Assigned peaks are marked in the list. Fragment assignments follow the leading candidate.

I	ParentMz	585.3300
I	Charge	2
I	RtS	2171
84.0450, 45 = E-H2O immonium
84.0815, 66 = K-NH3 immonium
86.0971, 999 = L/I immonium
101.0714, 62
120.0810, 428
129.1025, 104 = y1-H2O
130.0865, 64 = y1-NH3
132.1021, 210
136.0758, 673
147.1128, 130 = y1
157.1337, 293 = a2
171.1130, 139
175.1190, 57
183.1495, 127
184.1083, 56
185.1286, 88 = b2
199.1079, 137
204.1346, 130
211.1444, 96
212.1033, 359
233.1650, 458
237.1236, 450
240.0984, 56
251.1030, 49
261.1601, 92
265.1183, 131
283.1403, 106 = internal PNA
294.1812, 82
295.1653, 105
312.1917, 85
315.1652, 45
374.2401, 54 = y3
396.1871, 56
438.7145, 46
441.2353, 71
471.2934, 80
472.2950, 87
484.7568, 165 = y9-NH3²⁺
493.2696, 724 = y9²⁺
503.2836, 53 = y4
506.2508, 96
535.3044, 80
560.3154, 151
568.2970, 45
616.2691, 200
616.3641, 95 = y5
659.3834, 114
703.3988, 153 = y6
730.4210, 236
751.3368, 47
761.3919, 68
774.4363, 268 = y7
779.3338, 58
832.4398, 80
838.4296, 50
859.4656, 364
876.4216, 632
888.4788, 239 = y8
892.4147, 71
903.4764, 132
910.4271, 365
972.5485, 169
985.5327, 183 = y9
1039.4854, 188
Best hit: ALPNASLENIK
Match confidence: 99%
Modified residues: none
Monoisotopic mass: 1168.6452 Da
Precursor mass error: +0.2 ppm
Share of listed intensity explained: 34%
Cleavages seen: 8 of 10
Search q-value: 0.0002
Taxon: Synechocystis sp.
Order not shown by the fragments: A1-L2, N9-I10
Probable co-eluting peptide: FISRQEDYI, charge 2, m/z 585.79; its peaks: y1 132.1021, b2 261.1601, y2 295.1653, b6 761.3919, b7 876.4216, y7 910.4271, b8 1039.4854

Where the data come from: organism=Synechocystis sp. PCC 6803 substr. GT-I. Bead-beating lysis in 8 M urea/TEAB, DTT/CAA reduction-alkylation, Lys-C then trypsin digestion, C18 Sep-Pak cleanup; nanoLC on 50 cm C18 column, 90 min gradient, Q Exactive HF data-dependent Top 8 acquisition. Experimental condition: strain: PCC 6803 substrain GT-I; material: cells; medium: BG-11; setting: turbidostat photobioreactor, artificial day-night light regime, 7% CO2. The protein sample was treated with trypsin for digestion. Instrument and fragmentation method: Q Exactive HF, HCD.